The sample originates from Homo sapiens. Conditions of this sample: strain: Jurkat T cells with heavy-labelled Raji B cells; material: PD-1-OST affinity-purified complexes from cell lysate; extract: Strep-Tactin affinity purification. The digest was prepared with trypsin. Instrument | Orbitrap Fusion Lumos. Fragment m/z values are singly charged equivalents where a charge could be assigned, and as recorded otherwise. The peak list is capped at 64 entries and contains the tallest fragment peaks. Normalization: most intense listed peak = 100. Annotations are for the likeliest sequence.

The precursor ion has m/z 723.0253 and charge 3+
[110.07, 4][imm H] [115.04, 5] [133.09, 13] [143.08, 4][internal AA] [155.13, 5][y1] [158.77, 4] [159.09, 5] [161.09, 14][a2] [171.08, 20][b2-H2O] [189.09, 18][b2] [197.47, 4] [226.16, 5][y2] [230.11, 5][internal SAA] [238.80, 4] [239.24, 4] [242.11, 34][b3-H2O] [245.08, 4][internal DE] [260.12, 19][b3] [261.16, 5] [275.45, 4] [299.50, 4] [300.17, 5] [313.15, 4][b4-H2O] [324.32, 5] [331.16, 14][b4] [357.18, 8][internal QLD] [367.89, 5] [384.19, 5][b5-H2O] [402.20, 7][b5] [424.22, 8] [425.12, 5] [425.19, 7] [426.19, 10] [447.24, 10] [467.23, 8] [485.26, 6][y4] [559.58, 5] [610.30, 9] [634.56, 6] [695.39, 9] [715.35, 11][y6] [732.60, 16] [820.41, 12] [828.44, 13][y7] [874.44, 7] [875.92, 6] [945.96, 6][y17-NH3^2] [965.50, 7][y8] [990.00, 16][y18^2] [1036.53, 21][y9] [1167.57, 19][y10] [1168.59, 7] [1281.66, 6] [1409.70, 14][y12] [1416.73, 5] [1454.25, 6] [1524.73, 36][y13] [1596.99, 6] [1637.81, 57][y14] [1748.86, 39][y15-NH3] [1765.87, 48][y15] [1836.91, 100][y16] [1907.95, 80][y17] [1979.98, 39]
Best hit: TSAAAQLDELMAHLTEMQAK(+8.01) [99%]
Mods: a heavy SILAC label on K20 | Calculated monoisotopic mass: 2166.0540 Da | Precursor mass error: +0.0 ppm | Explained intensity: 72% | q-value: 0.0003 | Species: Homo sapiens | Residues whose order the peaks leave open: T1-S2, E9-L10, T15-E16, M17-Q18